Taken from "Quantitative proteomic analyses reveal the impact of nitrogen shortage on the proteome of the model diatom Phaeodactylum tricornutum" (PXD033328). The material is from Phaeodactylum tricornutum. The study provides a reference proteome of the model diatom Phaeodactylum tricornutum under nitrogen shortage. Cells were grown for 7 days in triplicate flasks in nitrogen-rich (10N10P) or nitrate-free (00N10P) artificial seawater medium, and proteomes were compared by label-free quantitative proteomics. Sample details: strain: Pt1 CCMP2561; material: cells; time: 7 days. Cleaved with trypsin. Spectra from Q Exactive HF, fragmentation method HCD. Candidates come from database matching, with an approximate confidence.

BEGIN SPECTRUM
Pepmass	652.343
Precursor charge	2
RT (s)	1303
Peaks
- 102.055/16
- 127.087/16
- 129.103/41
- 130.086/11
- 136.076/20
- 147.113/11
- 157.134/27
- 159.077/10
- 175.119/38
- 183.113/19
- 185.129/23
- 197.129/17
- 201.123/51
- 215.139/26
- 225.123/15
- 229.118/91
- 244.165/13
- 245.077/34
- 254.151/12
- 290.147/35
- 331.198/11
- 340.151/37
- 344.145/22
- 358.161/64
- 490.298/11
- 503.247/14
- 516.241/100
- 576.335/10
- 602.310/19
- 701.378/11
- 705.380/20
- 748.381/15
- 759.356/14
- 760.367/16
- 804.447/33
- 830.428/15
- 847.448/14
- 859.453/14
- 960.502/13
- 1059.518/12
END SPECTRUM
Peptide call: IDEVVEETK(carb)AK, probability 90%
Modifications: carbamylation on K9
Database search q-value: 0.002
Species: Phaeodactylum tricornutum
Observed mass: 1302.671 Da
Annotated peaks: y1 at 147.113, y4 at 490.298, y6 at 748.381, y7 at 847.448, b2 at 229.118, b3 at 358.161, y1-18 at 129.103, y1-17 at 130.086, y5-17 at 602.310, y7-17 at 830.428, b3-18 at 340.151, a2 at 201.123, int DEV at 344.145, immonium E at 102.055